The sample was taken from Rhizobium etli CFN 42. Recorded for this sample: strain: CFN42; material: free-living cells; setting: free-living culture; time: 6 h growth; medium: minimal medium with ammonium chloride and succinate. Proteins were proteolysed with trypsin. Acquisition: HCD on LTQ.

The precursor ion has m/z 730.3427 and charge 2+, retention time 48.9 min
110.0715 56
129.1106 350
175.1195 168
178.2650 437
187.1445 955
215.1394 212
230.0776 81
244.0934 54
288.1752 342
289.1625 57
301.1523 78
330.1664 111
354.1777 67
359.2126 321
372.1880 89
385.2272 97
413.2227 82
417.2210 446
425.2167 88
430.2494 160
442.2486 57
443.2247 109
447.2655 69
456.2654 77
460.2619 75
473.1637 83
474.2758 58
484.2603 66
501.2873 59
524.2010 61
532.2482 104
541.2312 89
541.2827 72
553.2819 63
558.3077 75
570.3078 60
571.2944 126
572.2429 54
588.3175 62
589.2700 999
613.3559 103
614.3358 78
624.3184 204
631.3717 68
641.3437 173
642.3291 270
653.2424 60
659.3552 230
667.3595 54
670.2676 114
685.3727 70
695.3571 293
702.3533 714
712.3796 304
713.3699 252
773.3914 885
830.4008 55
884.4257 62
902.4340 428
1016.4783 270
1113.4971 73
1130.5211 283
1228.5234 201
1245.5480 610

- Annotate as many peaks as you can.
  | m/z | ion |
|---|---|
| 175.1195 | y1 +R |
| 289.1625 | y2 +N |
| 417.2210 | y3 +Q |
| 532.2482 | y4 +D |
| 589.2700 | y5 +G |
| 702.3533 | y6 +L |
| 773.3914 | y7 +A |
| 902.4340 | y8 +E |
| 1016.4783 | y9 +N |
| 1130.5211 | y10 +N |
| 1245.5480 | y11 +D |
| 215.1394 | b2 +TL |
| 330.1664 | b3 +D |
| 572.2429 | y5-NH3 |
| 884.4257 | y8-H2O |
| 1113.4971 | y10-NH3 |
| 1228.5234 | y11-NH3 |
| 541.2312 | b5-NH3 |
| 670.2676 | b6-NH3 |
| 187.1445 | a2 |
| 230.0776 | internal DN |
| 244.0934 | internal NE |
| 473.1637 | internal DNNE |

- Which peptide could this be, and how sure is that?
  TLDNNEALGDQNR
How sure: confident, 99%
Other possibilities: nothing close

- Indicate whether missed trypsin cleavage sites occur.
  It has none.